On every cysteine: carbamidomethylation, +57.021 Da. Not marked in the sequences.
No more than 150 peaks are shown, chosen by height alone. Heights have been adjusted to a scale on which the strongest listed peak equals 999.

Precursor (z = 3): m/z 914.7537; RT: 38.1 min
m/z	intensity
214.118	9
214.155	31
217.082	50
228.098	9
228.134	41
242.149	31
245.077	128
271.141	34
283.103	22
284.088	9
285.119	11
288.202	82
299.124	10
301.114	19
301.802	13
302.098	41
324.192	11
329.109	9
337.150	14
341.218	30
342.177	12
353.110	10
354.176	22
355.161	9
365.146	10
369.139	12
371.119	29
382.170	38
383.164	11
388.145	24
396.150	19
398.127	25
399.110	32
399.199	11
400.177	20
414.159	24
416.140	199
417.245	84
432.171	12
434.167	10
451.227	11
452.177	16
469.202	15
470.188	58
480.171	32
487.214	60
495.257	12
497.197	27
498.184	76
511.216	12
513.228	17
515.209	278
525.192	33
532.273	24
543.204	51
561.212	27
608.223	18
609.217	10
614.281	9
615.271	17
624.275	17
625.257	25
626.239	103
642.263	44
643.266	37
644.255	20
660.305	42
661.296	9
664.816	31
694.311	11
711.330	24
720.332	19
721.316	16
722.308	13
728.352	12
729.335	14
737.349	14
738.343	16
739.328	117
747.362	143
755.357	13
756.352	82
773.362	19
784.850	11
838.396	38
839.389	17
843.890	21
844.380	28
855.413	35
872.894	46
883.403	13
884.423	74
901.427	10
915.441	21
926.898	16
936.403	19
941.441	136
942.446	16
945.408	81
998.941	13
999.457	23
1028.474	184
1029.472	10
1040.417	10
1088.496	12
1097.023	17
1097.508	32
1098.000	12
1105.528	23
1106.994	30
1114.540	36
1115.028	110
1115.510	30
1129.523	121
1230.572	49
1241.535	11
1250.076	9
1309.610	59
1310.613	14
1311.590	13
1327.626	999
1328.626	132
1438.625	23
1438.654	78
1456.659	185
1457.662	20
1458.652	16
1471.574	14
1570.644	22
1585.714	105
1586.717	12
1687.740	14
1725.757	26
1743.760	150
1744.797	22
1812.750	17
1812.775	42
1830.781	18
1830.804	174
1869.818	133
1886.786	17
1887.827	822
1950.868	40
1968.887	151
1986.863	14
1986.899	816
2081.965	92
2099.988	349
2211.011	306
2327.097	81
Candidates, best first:
#1 DEGNVQIVGSGTEEPTTSGHSQDELR: 99%
Modified residues: none
Chemical formula: C110H176N34O48
Intensity explained: 78%
Backbone bonds with an ion: 22 of 25
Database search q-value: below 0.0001
Stretches of unproven order: D1-E2, S21-Q22, L25-R26
Peak assignments: 214.118 is int NV | 214.155 is int QI-CO | 217.082 is a2 | 228.134 is int VQ | 242.149 is int QI | 245.077 is b2 | 271.141 is int GNV | 283.103 is int EGN-H2O | 284.088 is b3-H2O | 288.202 is y2 | 301.114 is int EGN | 302.098 is b3 | 341.218 is int VQI | 342.177 is int NVQ | 388.145 is a4 | 398.127 is b4-H2O | 399.110 is b4-NH3 | 399.199 is int GNVQ | 416.140 is b4 | 417.245 is y3 | 487.214 is a5 | 497.197 is b5-H2O | 498.184 is b5-NH3 | 515.209 is b5 | 532.273 is y4 | 625.257 is b6-H2O | 626.239 is b6-NH3 | 720.332 is y13-NH3(2+) | 728.352 is a7 | 738.343 is b7-H2O | 739.328 is b7-NH3 | 747.362 is y6 | 756.352 is b7 | 784.850 is y14-NH3(2+) | 838.396 is b8-NH3 | 843.890 is y15(2+) | 855.413 is b8 | 884.423 is y7 | 941.441 is y8 | 942.446 is y8 iso1 | 1028.474 is y9 | 1029.472 is y9 iso1 | 1105.528 is y21-H2O(2+) | 1114.540 is y21(2+) | 1129.523 is y10 | 1230.572 is y11 | 1309.610 is y12-H2O | 1310.613 is y12-H2O iso1 | 1327.626 is y12 | 1328.626 is y12 iso1 | 1438.654 is y13-H2O | 1456.659 is y13 | 1457.662 is y13 iso1 | 1585.714 is y14 | 1586.717 is y14 iso1 | 1725.757 is y16-H2O | 1743.760 is y16 | 1812.775 is y17-H2O | 1830.804 is y17 | 1869.818 is y18-H2O | 1887.827 is y18 | 1968.887 is y19-H2O | 1986.899 is y19 | 2081.965 is y20-H2O | 2099.988 is y20 | 2327.097 is y22

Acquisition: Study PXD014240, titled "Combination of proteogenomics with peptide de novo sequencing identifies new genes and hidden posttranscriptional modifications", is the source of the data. The sample is from Sordaria macrospora. Sample details: strain: R19027 (wild type); genotype: wild type; genome: PRJNA391581; material: mycelium; time: 7 days; medium: BMM liquid medium; method: trypsin digestion, pH 8. Cleaved with trypsin.